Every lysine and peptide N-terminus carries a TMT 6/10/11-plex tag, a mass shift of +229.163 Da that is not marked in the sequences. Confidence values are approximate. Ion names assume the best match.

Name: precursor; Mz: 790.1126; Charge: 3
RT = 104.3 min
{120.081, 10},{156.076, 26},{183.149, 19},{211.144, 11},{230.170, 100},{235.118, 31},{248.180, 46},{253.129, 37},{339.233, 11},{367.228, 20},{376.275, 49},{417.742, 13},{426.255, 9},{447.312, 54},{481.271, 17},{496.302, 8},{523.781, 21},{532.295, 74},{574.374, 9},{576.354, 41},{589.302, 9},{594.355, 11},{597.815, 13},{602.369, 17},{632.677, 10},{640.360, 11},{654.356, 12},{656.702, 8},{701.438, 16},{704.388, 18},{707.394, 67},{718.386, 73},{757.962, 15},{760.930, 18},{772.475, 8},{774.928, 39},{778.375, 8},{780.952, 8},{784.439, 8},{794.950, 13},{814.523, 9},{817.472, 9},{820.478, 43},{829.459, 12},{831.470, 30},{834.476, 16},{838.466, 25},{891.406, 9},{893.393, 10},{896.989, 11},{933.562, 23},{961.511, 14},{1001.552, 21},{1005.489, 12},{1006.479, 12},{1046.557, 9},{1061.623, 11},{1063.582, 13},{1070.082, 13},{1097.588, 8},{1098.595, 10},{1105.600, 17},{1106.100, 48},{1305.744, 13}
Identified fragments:
whole tag	230.17
b7^2	532.30
b10^2	718.39
y4	707.39
y2	447.31
y1	376.28
y5	820.48
y3	576.35
b11^2	774.93
b12^2	831.47
y6	933.56
b7-NH3^2	523.78
y15^2	1001.55
b1	367.23
b2	481.27
b5-NH3	834.48
b14^2	961.51
y9	1305.74
b7	1063.58
b5-NH3^2	417.74
b8^2	597.82
b9^2	654.36
b3	594.36
y7	1061.62
a1	339.23
b13^2	896.99
b8-NH3^2	589.30
b5^2	426.26
b7-NH3	1046.56
p-NH3^3	784.44
Leading candidate: HNITRPDMIQLLMEAK (prob. 99%)
Matched intensity: 61%
Cleavages seen: 13 of 15
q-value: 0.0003
Stretches of unproven order: T4-R5, P6-D7

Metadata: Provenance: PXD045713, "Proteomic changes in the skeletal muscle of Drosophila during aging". organism=Drosophila melanogaster. Conditions of this sample: run type: fraction series; strain: w1118; material: thorax (skeletal muscle), male; mixed conditions: age 1 week and 8 weeks; fraction: 3. The protein sample was treated with trypsin for digestion. The fragmentation method was HCD, and the measurements were made on Orbitrap Fusion.